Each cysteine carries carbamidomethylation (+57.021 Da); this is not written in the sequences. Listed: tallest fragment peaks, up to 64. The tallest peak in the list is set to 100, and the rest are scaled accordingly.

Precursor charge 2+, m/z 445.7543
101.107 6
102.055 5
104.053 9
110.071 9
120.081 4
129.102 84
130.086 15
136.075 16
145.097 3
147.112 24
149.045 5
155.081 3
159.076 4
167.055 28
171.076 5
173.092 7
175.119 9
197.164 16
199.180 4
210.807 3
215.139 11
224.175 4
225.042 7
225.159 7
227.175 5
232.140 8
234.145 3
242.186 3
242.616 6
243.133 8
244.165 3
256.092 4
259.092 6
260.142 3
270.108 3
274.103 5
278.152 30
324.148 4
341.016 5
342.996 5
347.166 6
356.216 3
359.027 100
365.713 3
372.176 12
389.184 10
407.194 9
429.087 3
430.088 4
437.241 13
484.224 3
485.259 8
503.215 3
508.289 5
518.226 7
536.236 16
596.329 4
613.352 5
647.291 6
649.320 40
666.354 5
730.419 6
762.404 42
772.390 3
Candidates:
1. KLIEEMK, 0.98
Modified residues: none; Monoisotopic mass: 889.4943 Da; Error: -0.3 ppm; Matched intensity: 52%; Cleavages seen: 6 of 6; Stretches of unproven order: none
Annotation: a1 at 101.107, immonium E at 102.055, immonium M at 104.053, y1-H2O at 129.102, y1-NH3 at 130.086, y1 at 147.112, b2-H2O at 224.175, b2-NH3 at 225.159, b4-NH3^2+ at 234.145, b2 at 242.186, y2-H2O at 260.142, y2 at 278.152, int(LIE) at 356.216, int(IEE) at 372.176, y3-H2O at 389.184, y3 at 407.194, precursor-NH3^2+ at 437.241, int(LIEE) at 485.259, int(IEEM) at 503.215, y4-H2O at 518.226, y4 at 536.236, b5-NH3 at 596.329, b5 at 613.352, y5 at 649.320, y6 at 762.404

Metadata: Biological source: Actinia fragacea. Sample conditions: extract: SDT buffer protein extract, trypsin digest. Proteolysis was carried out with trypsin. Acquisition: HCD on Q Exactive HF.